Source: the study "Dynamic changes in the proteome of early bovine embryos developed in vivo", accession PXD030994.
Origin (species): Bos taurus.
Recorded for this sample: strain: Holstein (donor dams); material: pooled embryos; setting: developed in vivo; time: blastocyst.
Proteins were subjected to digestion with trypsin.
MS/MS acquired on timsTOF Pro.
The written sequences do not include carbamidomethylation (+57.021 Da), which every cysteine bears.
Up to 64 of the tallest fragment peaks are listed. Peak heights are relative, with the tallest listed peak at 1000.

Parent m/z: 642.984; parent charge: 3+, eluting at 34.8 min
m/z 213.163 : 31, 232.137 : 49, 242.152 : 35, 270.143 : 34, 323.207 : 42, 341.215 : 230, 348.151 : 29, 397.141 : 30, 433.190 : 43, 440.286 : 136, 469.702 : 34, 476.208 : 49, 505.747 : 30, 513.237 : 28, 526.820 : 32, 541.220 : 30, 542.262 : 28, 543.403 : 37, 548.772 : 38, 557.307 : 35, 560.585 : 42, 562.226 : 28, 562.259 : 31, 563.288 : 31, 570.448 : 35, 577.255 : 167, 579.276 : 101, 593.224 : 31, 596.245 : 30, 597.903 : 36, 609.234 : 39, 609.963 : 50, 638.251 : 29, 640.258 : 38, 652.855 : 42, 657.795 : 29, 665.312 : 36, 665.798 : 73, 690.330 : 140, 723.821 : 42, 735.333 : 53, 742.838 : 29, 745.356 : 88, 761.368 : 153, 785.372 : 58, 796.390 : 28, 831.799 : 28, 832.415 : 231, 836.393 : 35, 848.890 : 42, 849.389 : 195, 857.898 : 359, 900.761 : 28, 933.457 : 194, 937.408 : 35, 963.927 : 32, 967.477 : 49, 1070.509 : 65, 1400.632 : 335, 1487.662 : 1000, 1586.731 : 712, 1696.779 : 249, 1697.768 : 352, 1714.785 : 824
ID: VIQVSAGDSHTAALTEDGR 0.99
PTMs: none
Elemental formula: C79H131N25O31
Calculated monoisotopic mass: 1925.9443 Da
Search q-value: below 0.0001
Organism: Bos taurus
Neutral mass: 1925.930 Da
Residues whose order the peaks leave open: G7-D8, E16-D17, G18-R19
Peaks accounted for:
mz,ion
213.16,b2
232.14,y2
323.21,b3-H2O
341.22,b3
397.14,int(GDSH)
440.29,b4
476.21,y4
577.26,y5
579.28,y11++
609.96,y18+++
665.31,y13++
690.33,y6
735.33,y15-H2O++
761.37,y7
832.42,y8
848.89,y17-H2O++
849.39,y17-NH3++
857.90,y17++
933.46,y9
1070.51,y10
1400.63,y14
1487.66,y15
1586.73,y16
1696.78,y17-H2O
1697.77,y17-NH3
1714.79,y17